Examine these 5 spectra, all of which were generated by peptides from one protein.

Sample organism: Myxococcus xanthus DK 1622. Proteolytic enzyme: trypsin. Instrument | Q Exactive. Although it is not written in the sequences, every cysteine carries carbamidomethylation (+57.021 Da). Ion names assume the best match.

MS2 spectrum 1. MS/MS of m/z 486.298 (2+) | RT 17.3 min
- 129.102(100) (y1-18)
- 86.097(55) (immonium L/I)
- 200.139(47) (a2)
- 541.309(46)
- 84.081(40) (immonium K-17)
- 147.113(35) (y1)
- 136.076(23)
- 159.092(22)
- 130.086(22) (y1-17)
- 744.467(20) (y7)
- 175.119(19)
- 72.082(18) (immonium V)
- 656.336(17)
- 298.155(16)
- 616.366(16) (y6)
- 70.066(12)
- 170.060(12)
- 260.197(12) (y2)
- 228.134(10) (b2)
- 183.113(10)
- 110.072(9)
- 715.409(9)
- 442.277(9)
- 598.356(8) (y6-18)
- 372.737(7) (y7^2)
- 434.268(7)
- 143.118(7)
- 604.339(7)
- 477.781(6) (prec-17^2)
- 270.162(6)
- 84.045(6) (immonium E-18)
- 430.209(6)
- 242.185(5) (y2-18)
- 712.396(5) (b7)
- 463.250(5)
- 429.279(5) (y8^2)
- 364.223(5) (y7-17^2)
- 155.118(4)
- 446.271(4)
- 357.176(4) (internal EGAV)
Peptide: NLKEGAVLK, 99%

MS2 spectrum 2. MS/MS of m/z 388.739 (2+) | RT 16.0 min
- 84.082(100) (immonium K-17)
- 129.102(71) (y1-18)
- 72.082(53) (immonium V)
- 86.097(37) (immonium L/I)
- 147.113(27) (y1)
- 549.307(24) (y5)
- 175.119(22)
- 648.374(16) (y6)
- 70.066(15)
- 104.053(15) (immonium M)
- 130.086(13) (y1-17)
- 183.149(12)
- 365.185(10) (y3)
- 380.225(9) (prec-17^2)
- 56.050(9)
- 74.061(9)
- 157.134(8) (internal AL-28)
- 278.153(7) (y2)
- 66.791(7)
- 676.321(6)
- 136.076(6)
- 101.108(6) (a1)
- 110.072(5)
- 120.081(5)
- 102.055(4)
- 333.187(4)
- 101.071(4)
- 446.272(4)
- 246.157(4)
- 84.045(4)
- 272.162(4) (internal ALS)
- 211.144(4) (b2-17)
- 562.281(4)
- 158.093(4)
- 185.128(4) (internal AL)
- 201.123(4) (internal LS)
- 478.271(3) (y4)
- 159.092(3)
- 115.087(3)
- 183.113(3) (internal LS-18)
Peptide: KVALSMK, 99%

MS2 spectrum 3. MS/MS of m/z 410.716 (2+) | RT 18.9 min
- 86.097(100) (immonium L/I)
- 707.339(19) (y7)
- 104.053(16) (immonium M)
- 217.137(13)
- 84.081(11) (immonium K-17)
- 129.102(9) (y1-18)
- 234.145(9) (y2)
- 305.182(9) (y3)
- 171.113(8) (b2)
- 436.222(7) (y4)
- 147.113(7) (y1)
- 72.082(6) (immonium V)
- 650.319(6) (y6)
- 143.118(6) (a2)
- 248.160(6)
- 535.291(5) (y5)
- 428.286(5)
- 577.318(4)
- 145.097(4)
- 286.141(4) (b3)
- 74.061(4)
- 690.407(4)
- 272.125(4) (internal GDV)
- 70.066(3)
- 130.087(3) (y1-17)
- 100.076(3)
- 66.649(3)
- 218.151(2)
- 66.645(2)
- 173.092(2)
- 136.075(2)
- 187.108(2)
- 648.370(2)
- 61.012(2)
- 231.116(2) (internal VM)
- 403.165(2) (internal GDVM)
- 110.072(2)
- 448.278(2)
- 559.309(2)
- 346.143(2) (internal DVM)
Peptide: LGDVMASK, 99%

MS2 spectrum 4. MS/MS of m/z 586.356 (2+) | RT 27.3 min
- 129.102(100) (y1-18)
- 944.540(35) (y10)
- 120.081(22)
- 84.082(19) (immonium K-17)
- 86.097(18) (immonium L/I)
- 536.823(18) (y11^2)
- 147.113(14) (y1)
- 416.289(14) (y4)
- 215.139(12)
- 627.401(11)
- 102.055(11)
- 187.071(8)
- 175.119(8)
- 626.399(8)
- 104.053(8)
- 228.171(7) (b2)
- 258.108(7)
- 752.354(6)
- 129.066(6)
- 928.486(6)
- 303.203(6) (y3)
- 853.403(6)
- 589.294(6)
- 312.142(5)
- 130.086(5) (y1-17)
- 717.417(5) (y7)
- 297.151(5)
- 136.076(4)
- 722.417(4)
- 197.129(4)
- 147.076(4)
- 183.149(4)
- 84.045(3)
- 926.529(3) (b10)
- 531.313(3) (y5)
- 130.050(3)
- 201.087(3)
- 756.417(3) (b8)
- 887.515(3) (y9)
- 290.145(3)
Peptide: VKGGLSVDIGVK, 99%

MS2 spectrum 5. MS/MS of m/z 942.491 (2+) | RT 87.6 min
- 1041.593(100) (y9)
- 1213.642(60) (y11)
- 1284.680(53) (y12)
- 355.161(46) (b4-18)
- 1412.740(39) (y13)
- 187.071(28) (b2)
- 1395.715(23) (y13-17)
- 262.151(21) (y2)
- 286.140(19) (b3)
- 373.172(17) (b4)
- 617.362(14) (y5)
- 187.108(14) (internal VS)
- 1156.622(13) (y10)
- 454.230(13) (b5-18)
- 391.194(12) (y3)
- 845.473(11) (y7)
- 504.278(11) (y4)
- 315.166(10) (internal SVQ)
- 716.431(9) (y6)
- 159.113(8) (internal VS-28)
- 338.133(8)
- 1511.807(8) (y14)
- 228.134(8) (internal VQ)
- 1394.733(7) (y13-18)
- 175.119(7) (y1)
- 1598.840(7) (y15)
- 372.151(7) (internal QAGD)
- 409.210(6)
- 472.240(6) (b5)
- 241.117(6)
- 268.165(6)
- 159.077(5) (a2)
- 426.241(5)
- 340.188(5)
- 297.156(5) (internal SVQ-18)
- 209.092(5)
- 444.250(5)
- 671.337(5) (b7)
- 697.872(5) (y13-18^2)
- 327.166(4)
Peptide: GEVSVQAGDPVEVLLESR, 99%

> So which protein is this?
Small ribosomal subunit protein bS1 (rpsA, Q1D5U8).

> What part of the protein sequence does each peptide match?
GEVSVQAGDPVEVLLESR (75-92), VKGGLSVDIGVK (133-144), NLKEGAVLK (204-212), KVALSMK (530-536), LGDVMASK (560-567).

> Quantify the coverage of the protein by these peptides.
That is 54 of 570 residues, so 9%.